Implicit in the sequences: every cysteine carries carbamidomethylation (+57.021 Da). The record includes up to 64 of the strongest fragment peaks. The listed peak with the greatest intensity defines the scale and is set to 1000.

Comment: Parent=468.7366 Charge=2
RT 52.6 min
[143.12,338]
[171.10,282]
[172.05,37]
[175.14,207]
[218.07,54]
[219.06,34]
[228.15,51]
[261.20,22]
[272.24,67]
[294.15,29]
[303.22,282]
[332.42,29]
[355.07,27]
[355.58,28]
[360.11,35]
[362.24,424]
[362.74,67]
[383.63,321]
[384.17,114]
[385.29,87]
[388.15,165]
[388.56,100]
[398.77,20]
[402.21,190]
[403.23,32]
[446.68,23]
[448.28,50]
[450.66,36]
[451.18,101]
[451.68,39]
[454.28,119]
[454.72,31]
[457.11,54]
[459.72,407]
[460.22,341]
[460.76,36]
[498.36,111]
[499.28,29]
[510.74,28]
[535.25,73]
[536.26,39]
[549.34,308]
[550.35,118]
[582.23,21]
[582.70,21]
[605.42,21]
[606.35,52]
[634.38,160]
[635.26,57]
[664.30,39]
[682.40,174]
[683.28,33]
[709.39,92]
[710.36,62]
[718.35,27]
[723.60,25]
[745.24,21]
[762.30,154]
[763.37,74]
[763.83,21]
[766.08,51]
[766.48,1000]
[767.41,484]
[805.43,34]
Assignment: GIGCFVQR
Est. probability: 99%
PTMs: only the fixed ones; Monoisotopic mass: 935.4647 Da; Error: -6.5 ppm; Intensity explained: 64%; Backbone bonds with an ion: 6 of 7; Observed mass: 935.459 Da
Fragment ions: 143.12: a2, 171.10: b2, 175.14: y1, 228.15: b3, 303.22: y2, 383.63: y6^2, 388.15: b4, 402.21: y3, 403.23: y3 13C, 459.72: p-H2O^2, 535.25: b5, 549.34: y4, 550.35: y4 13C, 606.35: a6, 634.38: b6, 635.26: b6 13C, 709.39: y5, 762.30: b7, 763.37: b7 13C, 766.48: y6, 767.41: y6 13C

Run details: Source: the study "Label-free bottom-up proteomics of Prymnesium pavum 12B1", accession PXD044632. The sample originates from Prymnesium parvum. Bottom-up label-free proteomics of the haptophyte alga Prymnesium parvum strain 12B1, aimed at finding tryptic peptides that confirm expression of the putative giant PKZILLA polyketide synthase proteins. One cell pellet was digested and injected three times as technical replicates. Conditions of this sample: strain: 12B1; material: lyophilized cell pellet; extract: tryptic peptides (urea/SDS lysate). The enzyme used for digestion was trypsin. Acquired on Orbitrap Fusion with CID. Low-resolution MS/MS; allow 0.5 m/z on fragment masses.